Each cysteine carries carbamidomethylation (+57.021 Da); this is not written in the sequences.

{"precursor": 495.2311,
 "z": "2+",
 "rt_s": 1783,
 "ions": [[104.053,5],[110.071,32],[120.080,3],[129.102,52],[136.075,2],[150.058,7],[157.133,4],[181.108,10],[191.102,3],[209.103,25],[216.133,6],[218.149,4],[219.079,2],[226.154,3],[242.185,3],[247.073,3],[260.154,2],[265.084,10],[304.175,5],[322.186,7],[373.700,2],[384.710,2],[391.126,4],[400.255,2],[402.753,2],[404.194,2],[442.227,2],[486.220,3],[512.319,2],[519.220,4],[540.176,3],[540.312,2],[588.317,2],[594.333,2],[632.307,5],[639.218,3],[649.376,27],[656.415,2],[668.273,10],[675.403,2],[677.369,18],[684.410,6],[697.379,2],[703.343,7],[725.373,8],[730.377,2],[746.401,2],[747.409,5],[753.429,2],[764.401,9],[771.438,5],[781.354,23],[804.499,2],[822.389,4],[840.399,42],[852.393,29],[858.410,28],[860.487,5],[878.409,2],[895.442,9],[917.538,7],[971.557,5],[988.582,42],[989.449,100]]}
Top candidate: HAIKSGMDM (confidence 0.99)
Mods: none | Molecular formula: C40H68N12O13S2 | Calculated mass: 988.4470 Da | Share of listed intensity explained: 53% | Cleavages seen: 7 of 8 | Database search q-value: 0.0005 | From protein: Methionine synthase (MTR, Q99707) | Stretches of unproven order: S5-G6
What each peak is: 150.06 -> y1; 265.08 -> y2; 540.18 -> y5; 668.27 -> y6; 781.35 -> y7; 852.39 -> y8; 209.10 -> b2; 322.19 -> b3; 594.33 -> b6; 725.37 -> b7; 840.40 -> b8; 247.07 -> y2-H2O; 304.18 -> b3-H2O; 260.15 -> b5-H2O++; 822.39 -> b8-H2O; 181.11 -> a2; 697.38 -> a7; 486.22 -> precursor-H2O++; 989.45 -> precursor; 391.13 -> int. SGMD; 400.26 -> int. AIKS; 404.19 -> int. KSGM; 104.05 -> M immonium; 110.07 -> H immonium

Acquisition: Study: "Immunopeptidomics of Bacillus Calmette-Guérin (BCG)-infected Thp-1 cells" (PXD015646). Sample details: organism: Homo sapiens infected with Mycobacterium bovis BCG; strain: THP-1; material: macrophage-like cells (PMA-differentiated); treatment: infection with BCG-GFP; extract: HLA class I-bound peptides (W6/32 immunoprecipitation); fraction: pooled odd HPLC fractions. Digestion enzyme: none used. Instrument: Orbitrap Fusion Lumos.